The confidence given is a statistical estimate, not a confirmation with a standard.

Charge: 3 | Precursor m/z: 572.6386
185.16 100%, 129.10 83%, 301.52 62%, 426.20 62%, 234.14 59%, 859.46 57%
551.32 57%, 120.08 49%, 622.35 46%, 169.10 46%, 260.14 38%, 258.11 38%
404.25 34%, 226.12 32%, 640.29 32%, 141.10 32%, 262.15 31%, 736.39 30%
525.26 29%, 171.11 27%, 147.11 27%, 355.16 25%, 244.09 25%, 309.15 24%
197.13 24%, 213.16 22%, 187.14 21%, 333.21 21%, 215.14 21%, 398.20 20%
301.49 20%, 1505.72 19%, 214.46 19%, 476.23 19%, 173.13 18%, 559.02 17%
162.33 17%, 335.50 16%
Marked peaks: y1 (147.11) | y2 (234.14) | y3 (333.21) | y4 (404.25) | y5 (551.32) | y6 (622.35) | y7 (736.39) | b2 (213.16) | y1-H2O (129.10) | a2 (185.16) | internal PAG (226.12) | internal AGE (258.11) | internal PAGEA (426.20) | internal PAGEAV (525.26) | F immonium (120.08)
Possible peptides:
- VLPAGEAVDQNAFAVSK (confidence 99%)
Modified residues: none
Monoisotopic mass: 1714.8890 Da
Bonds covered: 8 of 16
Observed mass: 1714.894 Da

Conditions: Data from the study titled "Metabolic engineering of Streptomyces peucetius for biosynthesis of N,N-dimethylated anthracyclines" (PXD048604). The material is from Streptomyces peucetius subsp. caesius. The proteins were cleaved with trypsin. Fragmentation was carried out by HCD, with Q Exactive HF as the instrument.